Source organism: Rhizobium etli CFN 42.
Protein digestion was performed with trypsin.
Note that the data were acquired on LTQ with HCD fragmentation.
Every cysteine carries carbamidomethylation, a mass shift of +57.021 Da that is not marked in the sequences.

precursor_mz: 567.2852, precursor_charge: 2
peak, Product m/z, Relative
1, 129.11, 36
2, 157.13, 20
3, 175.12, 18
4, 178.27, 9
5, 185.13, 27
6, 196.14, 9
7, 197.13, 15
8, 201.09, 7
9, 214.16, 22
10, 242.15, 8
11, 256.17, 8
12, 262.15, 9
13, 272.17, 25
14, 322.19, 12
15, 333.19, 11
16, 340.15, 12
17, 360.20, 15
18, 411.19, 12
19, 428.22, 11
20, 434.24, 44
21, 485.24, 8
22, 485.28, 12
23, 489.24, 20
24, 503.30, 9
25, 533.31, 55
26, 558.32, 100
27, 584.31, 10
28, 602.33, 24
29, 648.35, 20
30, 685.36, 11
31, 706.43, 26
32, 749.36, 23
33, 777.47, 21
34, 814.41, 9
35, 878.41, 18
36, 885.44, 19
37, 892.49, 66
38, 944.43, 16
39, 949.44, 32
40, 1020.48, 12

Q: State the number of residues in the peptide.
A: 10 amino acid residues.

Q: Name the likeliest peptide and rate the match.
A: LAAEM(ox)LENAR (0.99)

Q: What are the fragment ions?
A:
  157.13 a2
  175.12 y1
  185.13 b2
  256.17 b3
  360.20 y3
  428.22 int. LENA
  489.24 y4
  584.31 y5-18
  602.33 y5
  685.36 y6-64
  749.36 y6
  814.41 y7-64
  878.41 y7
  885.44 y8-64
  949.44 y8
  1020.48 y9

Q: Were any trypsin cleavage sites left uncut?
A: Count: 0.

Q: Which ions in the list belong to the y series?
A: y1, y3, y4, y5, y6, y7, y8 and y9.

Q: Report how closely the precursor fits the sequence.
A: That is an error of +1.0 ppm, since the calculated m/z is 567.2846.

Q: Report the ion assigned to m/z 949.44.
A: The peak at m/z 949.44 is assigned to y8, which represents the last 8 residues (AEMLENAR), charge 1+.